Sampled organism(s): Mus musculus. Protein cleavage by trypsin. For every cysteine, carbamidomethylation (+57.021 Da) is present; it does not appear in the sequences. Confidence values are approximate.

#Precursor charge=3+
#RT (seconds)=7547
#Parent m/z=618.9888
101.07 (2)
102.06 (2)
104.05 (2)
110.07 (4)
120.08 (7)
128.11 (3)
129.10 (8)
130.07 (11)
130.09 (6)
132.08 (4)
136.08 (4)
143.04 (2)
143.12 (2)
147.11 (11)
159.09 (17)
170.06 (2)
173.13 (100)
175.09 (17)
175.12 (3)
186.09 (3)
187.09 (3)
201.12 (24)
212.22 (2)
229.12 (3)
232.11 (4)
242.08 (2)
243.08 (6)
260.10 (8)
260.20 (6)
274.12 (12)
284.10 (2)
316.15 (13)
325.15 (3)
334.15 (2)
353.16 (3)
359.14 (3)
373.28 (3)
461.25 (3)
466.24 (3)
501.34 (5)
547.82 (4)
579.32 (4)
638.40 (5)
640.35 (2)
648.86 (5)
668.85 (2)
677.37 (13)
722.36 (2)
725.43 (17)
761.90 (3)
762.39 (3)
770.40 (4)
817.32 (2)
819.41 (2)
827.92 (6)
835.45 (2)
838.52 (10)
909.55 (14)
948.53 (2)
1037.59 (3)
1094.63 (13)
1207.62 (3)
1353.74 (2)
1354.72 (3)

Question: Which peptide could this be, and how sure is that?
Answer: SLDWGW(ox)GQAISHQLLK (confidence 90%)

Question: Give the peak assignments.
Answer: {"Q immonium": 101.07, "H immonium": 110.07, "y1-H2O": 129.10, "y1-NH3": 130.09, "y1": 147.11, "W immonium": 159.09, "a2": 173.13, "int. GQ": 186.09, "b2": 201.12, "int. LD": 229.12, "int. GW(ox)-CO": 232.11, "int. GW(ox)": 260.10, "y2": 260.20, "b3": 316.15, "int. SHQ": 353.16, "int. DWG": 359.14, "y3": 373.28, "int. ISHQ": 466.24, "y4": 501.34, "y10++": 547.82, "y5": 638.40, "y11++": 648.86, "y12-NH3++": 668.85, "y12++": 677.37, "y6": 725.43, "y13-NH3++": 761.90, "y13++": 770.40, "y14-NH3++": 819.41, "y14++": 827.92, "y7": 838.52, "y8": 909.55, "y10": 1094.63, "y12": 1353.74}

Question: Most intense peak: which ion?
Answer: The peak at m/z 173.13 is assigned to a2, which represents the first 2 residues (SL), charge 1+, minus CO.